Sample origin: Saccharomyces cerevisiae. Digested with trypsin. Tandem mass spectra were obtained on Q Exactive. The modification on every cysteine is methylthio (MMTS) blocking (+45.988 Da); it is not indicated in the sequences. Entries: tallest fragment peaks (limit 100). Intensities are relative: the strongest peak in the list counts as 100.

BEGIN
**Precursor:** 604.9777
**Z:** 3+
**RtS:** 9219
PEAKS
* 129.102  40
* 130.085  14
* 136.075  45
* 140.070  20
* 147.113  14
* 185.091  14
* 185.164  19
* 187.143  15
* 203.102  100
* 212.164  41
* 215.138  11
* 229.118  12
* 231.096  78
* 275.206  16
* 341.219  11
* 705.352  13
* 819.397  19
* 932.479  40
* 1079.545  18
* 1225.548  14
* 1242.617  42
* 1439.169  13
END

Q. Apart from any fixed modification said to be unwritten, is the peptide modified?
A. No modifications to list.

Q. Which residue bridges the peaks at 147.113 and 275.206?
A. A gap of 128.093 fits lysine (K), residue mass 128.095.

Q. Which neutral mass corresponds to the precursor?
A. Using (m/z − 1.00728) × 3, the mass is 1811.911 Da.

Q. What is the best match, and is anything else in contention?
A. TEVLQYFLNWDEKK (firm)

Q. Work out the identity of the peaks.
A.
* 203.102 = a2
* 231.096 = b2
* 136.075 = Imm-Y
* 1242.617 = y9
* 932.479 = y7
* 129.102 = y1-18
* 819.397 = y6
* 1079.545 = y8
* 275.206 = y2
* 147.113 = y1
* 130.085 = y1-17
* 705.352 = y5
* 229.118 = int(EV)
* 341.219 = int(VLQ)

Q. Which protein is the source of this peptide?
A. Y' element ATP-dependent helicase YJL225C (YJL225C, P40889), residues 1577 to 1590; it is shared, with other genes numbering 14.

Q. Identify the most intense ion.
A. Peak at m/z 203.102, assigned a2: the first 2 residues (TE), charge 1+, minus CO.